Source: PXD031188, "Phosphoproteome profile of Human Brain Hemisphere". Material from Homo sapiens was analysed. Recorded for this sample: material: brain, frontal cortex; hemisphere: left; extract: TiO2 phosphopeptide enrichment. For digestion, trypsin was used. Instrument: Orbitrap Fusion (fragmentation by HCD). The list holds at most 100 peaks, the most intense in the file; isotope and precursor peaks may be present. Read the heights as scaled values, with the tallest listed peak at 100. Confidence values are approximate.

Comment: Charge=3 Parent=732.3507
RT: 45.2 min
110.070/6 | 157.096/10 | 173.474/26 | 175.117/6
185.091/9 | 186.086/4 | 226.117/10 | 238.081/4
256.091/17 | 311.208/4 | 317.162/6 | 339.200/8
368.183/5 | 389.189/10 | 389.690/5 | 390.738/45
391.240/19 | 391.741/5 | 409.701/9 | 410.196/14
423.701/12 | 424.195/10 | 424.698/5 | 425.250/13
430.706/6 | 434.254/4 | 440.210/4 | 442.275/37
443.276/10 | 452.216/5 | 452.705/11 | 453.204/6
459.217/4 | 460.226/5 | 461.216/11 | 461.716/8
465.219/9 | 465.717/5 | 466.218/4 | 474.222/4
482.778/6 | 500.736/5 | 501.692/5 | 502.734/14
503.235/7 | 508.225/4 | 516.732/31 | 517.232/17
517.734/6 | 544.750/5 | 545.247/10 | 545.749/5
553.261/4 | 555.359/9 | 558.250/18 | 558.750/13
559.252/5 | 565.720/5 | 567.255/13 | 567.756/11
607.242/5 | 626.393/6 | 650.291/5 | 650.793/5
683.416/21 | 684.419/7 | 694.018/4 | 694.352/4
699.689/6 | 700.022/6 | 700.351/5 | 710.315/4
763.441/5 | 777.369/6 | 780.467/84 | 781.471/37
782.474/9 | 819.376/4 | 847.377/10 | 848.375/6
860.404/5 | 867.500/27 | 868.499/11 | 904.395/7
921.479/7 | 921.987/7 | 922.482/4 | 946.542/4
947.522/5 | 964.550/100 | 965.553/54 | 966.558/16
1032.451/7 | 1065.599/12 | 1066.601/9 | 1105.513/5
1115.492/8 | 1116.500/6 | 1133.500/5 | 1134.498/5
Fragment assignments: 175.12 y1 +R | 442.28 y4 +PLG | 555.36 y5 +L | 626.39 y6 +A | 683.42 y7 +G | 780.47 y8 +P | 390.74 y8++ | 867.50 y9 +S | 434.25 y9++ | 964.55 y10 +P | 482.78 y10++ | 1065.60 y11 +T | 921.48 y19++ | 501.69 b10++ | 565.72 b11++ +Q | 425.25 y4-NH3 | 763.44 y8-NH3 | 946.54 y10-H2O | 947.52 y10-NH3 | 256.09 b3-H3PO4 | 710.32 b8-H3PO4 | 847.38 b9-H3PO4 | 424.20 b9-H3PO4++ | 904.40 b10-H3PO4 | 452.71 b10-H3PO4++ | 1032.45 b11-H3PO4 | 516.73 b11-H3PO4++ | 1133.50 b12-H3PO4 | 567.26 b12-H3PO4++ | 607.24 b12-H2O++ | 699.69 p-H3PO4+++ | 157.10 internal PS-CO | 185.09 internal PS | 186.09 internal GQ | 226.12 internal PGA | 339.20 internal PGAL | 110.07 immonium H | 391.24 y8++ 13C | 391.74 y8++ 13C2 | 424.70 b9-H3PO4++ 13C | 443.28 y4 13C | 453.20 b10-H3PO4++ 13C | 517.23 b11-H3PO4++ 13C | 517.73 b11-H3PO4++ 13C2 | 567.76 b12-H3PO4++ 13C | 684.42 y7 13C | 700.02 p-H3PO4+++ 13C | 700.35 p-H3PO4+++ 13C2 | 781.47 y8 13C | 782.47 y8 13C2 | 848.38 b9-H3PO4 13C | 868.50 y9 13C | 921.99 y19++ 13C | 922.48 y19++ 13C2 | 965.55 y10 13C | 966.56 y10 13C2 | 1066.60 y11 13C | 1134.50 b12-H3PO4 13C
Potential peptides:
1) DAS(ph)PGRGSHGQTPSPGALPLGR (confidence 98%)
Mods: phosphorylation on S3
Chemical formula: C88H144N31O33P
Theoretical neutral mass: 2194.0280 Da
Intensity explained: 73%
Cleavages seen: 11 of 21
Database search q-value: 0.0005
Protein's organism: Homo sapiens